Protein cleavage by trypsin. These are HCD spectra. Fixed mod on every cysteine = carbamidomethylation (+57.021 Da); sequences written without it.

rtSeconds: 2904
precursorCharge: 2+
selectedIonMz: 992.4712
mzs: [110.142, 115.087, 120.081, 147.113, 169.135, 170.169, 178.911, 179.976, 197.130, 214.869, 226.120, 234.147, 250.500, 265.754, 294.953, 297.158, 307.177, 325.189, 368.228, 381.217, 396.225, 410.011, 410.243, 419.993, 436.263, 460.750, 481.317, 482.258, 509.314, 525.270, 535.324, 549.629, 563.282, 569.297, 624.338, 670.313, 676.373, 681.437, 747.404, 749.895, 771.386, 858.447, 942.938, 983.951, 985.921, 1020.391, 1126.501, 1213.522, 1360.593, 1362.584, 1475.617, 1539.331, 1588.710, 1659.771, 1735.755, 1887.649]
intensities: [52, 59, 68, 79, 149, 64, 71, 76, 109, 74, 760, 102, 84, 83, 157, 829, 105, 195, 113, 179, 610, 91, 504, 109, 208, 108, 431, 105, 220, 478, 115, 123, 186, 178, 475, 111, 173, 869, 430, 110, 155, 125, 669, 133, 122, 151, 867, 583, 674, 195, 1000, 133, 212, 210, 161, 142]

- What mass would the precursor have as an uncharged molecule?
  Subtract 1.00728 from the m/z and multiply the result by 2: 1982.928 Da.

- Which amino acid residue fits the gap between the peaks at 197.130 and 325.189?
  The peaks are 128.059 apart, matching glutamine (Q) with residue mass 128.059.

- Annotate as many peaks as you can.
  imm F 120.081; y1+ 147.113; a2+ 169.135; b2+ 197.130; int PQ 226.120; y2+ 234.147; int PQA 297.158; b3-H2O+ 307.177; b3+ 325.189; y3+ 381.217; b4+ 396.225; int PQAL 410.243; a5+ 481.317; y4+ 482.258; b5+ 509.314; int PQALN[+0.9840] 525.270; y5+ 569.297; b6+ 624.338; b8+ 858.447; y17++ 942.938; parent-NH3++ 983.951; y10+ 1126.501; y11+ 1213.522; y12+ 1360.593; y13+ 1475.617; y14+ 1588.710; y15+ 1659.771

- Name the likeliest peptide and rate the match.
  VPQALN[+0.9840]FSPEESDSTFSK
Estimated confidence: near certain, 99%

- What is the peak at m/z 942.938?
  m/z 942.938: y17++, the last 17 residues (PQALNFSPEESDSTFSK), charge 2+.

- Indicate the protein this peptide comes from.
  G2 and S phase-expressed protein 1 (GTSE1, Q9NYZ3), residues 604 to 621.

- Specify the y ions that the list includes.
  y1, y2, y3, y4, y5, y10, y11, y12, y13, y14, y15 and y17.